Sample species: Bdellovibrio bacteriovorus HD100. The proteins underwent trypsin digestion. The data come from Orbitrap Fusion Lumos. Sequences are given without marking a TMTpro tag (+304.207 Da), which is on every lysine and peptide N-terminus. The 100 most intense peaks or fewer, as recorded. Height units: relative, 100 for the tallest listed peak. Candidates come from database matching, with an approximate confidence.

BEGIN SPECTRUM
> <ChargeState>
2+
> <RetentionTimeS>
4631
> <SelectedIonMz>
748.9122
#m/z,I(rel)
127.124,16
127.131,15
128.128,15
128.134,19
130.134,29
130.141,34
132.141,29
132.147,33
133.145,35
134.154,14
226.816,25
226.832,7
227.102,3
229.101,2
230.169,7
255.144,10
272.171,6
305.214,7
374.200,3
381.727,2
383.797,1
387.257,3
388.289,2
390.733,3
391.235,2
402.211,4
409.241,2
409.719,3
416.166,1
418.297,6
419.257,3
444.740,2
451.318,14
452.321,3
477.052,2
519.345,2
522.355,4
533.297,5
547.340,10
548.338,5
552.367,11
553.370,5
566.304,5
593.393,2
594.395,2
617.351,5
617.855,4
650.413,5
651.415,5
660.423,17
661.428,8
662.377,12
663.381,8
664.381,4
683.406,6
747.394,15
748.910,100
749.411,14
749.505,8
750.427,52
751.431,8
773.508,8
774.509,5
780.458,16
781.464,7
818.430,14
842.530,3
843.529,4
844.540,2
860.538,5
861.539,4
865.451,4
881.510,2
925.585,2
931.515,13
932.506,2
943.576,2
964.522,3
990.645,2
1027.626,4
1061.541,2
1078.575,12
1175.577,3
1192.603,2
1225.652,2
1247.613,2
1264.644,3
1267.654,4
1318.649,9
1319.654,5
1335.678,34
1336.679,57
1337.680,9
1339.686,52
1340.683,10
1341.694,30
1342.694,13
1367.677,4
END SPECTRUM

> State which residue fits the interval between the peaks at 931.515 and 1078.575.
Gap: 147.060 | Match: phenylalanine (F) | Residue mass: 147.068

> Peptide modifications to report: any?
No, nothing to report.

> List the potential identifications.
NNVDAIFFPR
How sure: 99%

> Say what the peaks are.
y2 +PR	272.17
y4 +FF	566.30
y7 +DAI	865.45
y8 +V	964.52
b1 +N	419.26
b2 +N	533.30
b5 +VDA	818.43
b6 +I	931.52
b7 +F	1078.58
b8 +F	1225.65
y2-NH3	255.14
y3-NH3	402.21
b7-NH3	1061.54
prec++	748.91
intact tag	305.21
reporter	127.12
reporter	127.13
reporter	128.13
reporter	128.13
reporter	130.13
reporter	130.14
reporter	132.14
reporter	132.15
reporter	133.15
reporter	134.15
prec++ isotope	749.41
Likely also present: LEILSTSNAETPMTK/3 at m/z 748.42, with y1 451.32, b2 547.34, y2 552.37, b3 660.42, y3 683.41, b4 773.51, y4 780.46, b5 860.54, y5 881.51